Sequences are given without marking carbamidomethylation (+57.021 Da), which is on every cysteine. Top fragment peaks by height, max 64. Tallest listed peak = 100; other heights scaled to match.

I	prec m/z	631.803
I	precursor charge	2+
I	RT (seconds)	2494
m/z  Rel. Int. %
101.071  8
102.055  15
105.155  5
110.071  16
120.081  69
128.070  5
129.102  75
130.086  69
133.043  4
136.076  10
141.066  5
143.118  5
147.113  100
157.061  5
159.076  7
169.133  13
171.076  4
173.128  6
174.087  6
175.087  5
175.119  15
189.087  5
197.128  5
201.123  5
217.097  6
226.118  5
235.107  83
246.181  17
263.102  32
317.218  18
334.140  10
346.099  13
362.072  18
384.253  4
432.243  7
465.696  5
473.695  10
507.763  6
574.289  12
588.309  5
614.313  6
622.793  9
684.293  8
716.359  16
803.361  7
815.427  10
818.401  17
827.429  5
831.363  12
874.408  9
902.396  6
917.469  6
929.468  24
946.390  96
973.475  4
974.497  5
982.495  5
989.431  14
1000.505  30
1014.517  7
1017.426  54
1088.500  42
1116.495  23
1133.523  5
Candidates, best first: unknown

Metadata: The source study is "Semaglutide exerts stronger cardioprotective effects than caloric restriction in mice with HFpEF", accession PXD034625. Material from Mus musculus was analysed. The sample: material: blood plasma. Digested with trypsin. Ions fragmented via HCD.